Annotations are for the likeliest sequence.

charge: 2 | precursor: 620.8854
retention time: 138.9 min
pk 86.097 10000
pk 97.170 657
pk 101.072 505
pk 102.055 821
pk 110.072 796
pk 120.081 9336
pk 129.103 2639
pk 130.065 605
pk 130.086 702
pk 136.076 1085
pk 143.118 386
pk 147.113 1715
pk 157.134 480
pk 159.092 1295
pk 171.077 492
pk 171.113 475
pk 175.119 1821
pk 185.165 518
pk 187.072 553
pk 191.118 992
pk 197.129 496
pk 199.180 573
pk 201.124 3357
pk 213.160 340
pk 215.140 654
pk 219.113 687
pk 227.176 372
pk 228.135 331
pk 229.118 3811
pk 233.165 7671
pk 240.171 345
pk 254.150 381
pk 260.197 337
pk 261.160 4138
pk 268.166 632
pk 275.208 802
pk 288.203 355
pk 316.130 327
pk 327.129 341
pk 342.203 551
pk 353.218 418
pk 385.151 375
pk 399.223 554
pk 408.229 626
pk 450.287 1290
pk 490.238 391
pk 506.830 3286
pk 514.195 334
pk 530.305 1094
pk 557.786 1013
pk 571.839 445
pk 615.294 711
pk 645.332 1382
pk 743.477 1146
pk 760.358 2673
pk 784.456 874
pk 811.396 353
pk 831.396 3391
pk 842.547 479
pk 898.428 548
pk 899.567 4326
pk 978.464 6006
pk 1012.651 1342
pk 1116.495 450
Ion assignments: 86.10 is L/I immonium, 101.07 is Q immonium, 129.10 is y(1)-18, 130.09 is y(1)-17, 147.11 is y(1), 201.12 is a(2), 229.12 is b(2), 275.21 is y(2), 342.20 is b(3), 399.22 is b(4), 450.29 is y(8)^2, 506.83 is y(9)^2, 743.48 is y(6), 842.55 is y(7), 899.57 is y(8), 1012.65 is y(9)
Top hit: DLIGVQNLIKK
Confidence: 0.99
Monoisotopic mass: 1239.7551 Da
Mass error: +0.9 ppm
Matched intensity: 38%
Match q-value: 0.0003
Species: Drosophila melanogaster
Measured neutral mass: 1239.756 Da
Order taken from the database: D1-L2, Q6-I9
Probable co-eluting peptide: FLFADDNQLR/2 at m/z 619.81, with 175.12 is y(1), 261.16 is b(2), 288.20 is y(2), 408.23 is b(3), 530.31 is y(4), 645.33 is y(5), 760.36 is y(6), 831.40 is y(7), 978.46 is y(8)

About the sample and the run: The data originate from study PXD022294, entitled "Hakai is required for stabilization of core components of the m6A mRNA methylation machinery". Origin (species): Drosophila melanogaster. Sample details: strain: S2R+; material: cells; genotype: control knockdown (lacZ dsRNA). Proteins were proteolysed with trypsin. Tandem mass spectra were obtained on Q Exactive Plus by means of HCD fragmentation.